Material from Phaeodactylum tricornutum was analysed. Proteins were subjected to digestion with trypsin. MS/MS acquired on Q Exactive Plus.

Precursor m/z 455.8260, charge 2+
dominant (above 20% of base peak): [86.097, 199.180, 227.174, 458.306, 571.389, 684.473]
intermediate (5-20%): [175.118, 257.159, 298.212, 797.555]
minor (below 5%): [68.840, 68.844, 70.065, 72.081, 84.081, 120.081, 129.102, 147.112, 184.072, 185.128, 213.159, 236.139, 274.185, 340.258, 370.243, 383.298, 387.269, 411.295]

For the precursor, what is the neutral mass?
Multiplying (m/z − 1.00728) by 2 gives a neutral mass of 909.637 Da.

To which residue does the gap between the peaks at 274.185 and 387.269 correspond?
Taking the difference yields 113.084, in agreement with leucine or isoleucine (L/I), residue mass 113.084.

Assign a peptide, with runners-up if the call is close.
LLLLALVR
Posterior probability: 0.99

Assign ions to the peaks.
  72.081 Imm-V
  86.097 Imm-L/I
  175.118 y1
  185.128 internal-LA
  199.180 a2
  213.159 internal-LV
  227.174 b2
  257.159 y2-NH3
  274.185 y2
  298.212 internal-LLA
  340.258 b3
  370.243 y3-NH3
  387.269 y3
  411.295 internal-LLLA
  458.306 y4
  571.389 y5
  684.473 y6
  797.555 y7

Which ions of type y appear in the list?
y1, y2, y3, y4, y5, y6 and y7.

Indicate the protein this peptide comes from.
Regulatory proteasome non-atpase subunit 9 (RPN9, B7FXG8), residues 304 to 311.